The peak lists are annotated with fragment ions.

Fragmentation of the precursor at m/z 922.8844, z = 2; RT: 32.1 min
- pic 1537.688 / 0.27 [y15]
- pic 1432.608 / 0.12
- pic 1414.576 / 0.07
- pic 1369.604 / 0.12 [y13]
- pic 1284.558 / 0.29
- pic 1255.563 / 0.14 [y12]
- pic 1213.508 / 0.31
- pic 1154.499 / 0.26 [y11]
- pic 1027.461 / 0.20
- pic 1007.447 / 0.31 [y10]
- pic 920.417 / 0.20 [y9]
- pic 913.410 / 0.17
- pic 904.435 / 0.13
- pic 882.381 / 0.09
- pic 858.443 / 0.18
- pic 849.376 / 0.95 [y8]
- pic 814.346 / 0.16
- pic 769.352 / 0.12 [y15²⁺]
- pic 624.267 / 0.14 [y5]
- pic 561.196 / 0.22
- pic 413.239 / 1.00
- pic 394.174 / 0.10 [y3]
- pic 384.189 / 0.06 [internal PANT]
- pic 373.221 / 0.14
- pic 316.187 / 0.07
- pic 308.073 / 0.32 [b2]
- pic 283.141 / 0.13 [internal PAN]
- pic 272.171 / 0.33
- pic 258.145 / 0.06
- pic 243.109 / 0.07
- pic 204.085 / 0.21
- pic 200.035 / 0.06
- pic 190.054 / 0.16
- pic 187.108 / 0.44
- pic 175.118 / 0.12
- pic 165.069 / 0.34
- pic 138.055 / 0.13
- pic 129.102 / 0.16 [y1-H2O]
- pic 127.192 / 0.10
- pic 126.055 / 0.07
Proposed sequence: M[Oxidation]C[Carbamidomethyl]PANTFSAPGATEC[Carbamidomethyl]SK - secure, 99%
Modifications: oxidation on M1, carbamidomethylation on C2 and carbamidomethylation on C15 | Formula: C74H117N21O28S3 | Monoisotopic mass: 1843.7539 Da | Share of listed intensity explained: 39% | Cleavages seen: 9 of 16 | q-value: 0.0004 | Observed mass: 1843.754 Da

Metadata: Peptides were produced with trypsin as the protease. Frag. method: HCD.